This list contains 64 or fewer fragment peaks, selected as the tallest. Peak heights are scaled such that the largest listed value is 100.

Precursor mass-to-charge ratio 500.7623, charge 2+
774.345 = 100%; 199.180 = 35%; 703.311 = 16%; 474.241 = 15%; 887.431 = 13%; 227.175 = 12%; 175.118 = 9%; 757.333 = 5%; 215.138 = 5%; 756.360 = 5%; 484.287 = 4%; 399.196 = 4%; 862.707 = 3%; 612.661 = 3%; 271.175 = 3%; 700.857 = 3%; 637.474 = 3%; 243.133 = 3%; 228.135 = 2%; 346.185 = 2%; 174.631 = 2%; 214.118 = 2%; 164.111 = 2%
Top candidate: IIANDQGNR
Confidence in the match: moderate
Competing matches: ILANDQGNR - very low
The sequence fits with Ile and with Leu.
Fragment annotation (first sequence):
175.118  y1
199.180  a2
227.175  b2
346.185  y3
474.241  y4
703.311  y6
774.345  y7
887.431  y8

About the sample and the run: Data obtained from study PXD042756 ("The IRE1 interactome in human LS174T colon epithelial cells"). The sample derives from Homo sapiens. Doxycycline-induced IRE1-FLAG pulldown with anti-FLAG on streptavidin beads, on-bead trypsin digestion, Q Exactive Orbitrap LC-MS, label-free quantification. The sample: strain: LS174T; material: colon epithelial cell line. Digested with trypsin. The peptides were measured on Q Exactive. Charge deconvolution was applied to those fragments whose charge was readable.